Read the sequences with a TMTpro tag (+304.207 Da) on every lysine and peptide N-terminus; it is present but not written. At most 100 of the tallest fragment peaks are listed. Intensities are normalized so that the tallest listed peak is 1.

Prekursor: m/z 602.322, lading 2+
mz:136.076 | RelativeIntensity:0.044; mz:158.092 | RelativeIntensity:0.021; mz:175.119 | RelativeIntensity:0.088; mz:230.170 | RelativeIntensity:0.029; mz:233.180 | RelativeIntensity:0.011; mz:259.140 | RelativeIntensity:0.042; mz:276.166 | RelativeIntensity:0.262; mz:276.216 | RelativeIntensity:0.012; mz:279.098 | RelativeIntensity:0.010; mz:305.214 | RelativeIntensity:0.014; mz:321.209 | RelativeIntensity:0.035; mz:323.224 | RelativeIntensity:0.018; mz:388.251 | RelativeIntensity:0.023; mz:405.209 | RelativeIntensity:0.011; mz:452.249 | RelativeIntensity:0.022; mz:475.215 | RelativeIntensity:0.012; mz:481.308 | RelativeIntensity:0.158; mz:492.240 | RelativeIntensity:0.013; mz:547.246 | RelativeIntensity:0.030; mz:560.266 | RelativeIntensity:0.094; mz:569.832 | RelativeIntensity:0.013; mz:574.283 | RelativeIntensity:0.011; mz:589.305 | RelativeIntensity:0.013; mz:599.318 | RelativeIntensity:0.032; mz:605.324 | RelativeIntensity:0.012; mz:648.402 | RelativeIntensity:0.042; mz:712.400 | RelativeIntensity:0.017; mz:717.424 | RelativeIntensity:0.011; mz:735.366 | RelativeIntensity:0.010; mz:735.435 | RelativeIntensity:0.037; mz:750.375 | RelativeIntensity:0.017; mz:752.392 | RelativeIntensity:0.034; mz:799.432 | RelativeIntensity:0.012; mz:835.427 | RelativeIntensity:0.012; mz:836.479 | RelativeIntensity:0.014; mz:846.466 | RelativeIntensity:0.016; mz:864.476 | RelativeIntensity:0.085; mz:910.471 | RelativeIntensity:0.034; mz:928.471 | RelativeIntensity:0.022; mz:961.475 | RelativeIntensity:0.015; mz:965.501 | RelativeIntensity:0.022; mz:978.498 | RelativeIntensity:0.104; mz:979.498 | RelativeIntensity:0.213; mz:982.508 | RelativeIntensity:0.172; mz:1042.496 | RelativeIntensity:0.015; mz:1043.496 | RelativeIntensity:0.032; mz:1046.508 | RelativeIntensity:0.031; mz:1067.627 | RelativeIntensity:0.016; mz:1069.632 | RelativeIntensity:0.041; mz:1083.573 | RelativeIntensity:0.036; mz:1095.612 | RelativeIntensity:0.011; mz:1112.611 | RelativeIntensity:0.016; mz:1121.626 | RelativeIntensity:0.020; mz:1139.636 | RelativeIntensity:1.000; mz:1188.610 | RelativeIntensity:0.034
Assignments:
175.119 y1 +R
276.166 y2 +T
405.209 y3 +E
492.240 y4 +S
605.324 y5 +I
752.392 y6 +F
452.249 b1 +M(+15.99)
599.318 b2 +F
712.400 b3 +I
799.432 b4 +S
928.471 b5 +E
158.092 y1-NH3
259.140 y2-NH3
475.215 y4-NH3
735.366 y6-NH3
648.402 b3-CH4SO
735.435 b4-CH4SO
864.476 b5-CH4SO
910.471 b5-H2O
305.214 cleaved tag
Putative peptide: M(+15.99)FISETR
Confidence in the match: firm, 99%
Elemental formula: C46[13C]7H87N11[15N]2O16S
Calculated mass: 1202.6290 Da
Share of listed intensity explained: 26%
Bonds covered: 6 of 6
Measured neutral mass: 1202.629 Da
Residues the ladder does not order: none

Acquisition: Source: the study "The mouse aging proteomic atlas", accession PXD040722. Sample from Mus musculus. Recorded for this sample: strain: C57BL/6J; genotype: wild type; mixed in run: ages 6, 15, 24 and 30 months. The digestion used trypsin. Data were collected on Orbitrap Fusion Lumos.